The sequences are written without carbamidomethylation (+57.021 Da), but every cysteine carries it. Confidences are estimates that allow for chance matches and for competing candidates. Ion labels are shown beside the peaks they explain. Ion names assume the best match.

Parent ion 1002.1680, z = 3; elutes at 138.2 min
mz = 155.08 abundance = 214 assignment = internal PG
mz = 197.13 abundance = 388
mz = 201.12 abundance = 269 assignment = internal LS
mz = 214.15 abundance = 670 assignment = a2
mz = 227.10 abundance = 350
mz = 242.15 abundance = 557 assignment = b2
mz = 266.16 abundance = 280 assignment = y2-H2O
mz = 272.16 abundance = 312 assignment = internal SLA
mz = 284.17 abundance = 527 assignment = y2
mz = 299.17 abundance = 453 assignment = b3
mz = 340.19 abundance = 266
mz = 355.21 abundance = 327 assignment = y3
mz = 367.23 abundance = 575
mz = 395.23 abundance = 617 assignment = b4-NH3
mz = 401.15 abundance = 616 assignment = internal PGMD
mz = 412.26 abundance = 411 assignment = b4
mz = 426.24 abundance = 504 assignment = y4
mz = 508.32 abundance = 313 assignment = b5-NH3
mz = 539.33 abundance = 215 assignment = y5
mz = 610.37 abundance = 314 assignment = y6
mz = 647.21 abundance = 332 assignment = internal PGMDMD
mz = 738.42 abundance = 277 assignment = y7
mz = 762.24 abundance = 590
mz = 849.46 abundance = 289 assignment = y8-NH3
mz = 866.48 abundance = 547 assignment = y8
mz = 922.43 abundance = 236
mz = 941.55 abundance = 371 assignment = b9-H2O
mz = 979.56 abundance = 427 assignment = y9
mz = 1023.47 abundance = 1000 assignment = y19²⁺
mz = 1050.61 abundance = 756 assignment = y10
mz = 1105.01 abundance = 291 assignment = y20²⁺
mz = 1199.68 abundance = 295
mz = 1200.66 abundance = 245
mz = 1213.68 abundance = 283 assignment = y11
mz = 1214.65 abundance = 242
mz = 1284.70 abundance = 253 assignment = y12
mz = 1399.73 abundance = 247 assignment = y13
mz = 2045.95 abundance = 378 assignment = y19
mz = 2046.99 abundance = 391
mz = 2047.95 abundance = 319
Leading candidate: QIGLLSLAYPGMDMDDAYAIQQALAAHK (firm)
Molecular formula: C133H210N34O41S2
Calculated mass: 3003.4834 Da
Explained intensity: 76%
Backbone bonds with an ion: 17 of 27
Protein's organism: Ruegeria pomeroyi
Order taken from the database: Q1-I2, L5-A8, P10-D15, H27-K28

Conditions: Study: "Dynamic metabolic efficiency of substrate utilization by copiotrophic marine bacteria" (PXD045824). The study covers Alteromonas macleodii and Ruegeria pomeroyi DSS-3. Sample details: strain: DSS-3; material: cells; medium: acetate. Digestion of the proteins employed trypsin. Note that the instrument was Orbitrap Fusion.